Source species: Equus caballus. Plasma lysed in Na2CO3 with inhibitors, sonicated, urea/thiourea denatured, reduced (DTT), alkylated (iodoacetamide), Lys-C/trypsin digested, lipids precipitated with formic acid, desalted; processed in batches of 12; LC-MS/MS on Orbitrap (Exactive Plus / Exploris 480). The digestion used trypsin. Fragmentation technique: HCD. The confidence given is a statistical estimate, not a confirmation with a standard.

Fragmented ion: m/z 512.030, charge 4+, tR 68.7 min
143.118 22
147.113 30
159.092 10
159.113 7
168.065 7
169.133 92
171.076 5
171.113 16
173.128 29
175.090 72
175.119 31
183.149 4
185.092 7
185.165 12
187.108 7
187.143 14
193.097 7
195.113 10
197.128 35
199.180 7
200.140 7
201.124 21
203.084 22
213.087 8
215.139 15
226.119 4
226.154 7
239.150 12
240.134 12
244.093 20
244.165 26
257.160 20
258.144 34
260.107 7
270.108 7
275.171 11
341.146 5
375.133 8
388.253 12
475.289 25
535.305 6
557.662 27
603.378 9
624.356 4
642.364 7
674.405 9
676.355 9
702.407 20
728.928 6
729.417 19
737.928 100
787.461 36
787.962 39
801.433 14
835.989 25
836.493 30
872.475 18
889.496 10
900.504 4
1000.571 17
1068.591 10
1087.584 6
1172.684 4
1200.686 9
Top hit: MAGDPVANVRFNVAKSLQK
Confidence: 0.99
Mods: none
Chemical formula: C89H149N27O26S
Intensity explained: 72%
Bond coverage: 11 of 18
Protein: Protein phosphatase 2 scaffold subunit Aalpha (PPP2R1A, A0A9L0RXT9)
Location: 632-650
Organism: Equus caballus
Precursor neutral mass: 2044.091 Da
Fragment matches:
mz,ion
143.118,int VA-CO
147.113,y1
169.133,int PV-CO
171.113,int VA
173.128,int SL-CO
175.090,a2
185.092,int DP-CO
197.128,int PV
200.140,int AK
201.124,int SL
203.084,b2
213.087,int DP
244.093,int AGD
257.160,y2-H2O
258.144,y2-NH3
260.107,b3
270.108,int GDP
275.171,y2
341.146,int AGDP
375.133,b4
388.253,y3
475.289,y4
557.662,y15^3+
603.378,y5
702.407,y12^2+
728.928,y13-H2O^2+
729.417,y13-NH3^2+
737.928,y13^2+
787.461,y14^2+
787.962,y14^2+ isotope
835.989,y15^2+
836.493,y15^2+ isotope
1172.684,y10-H2O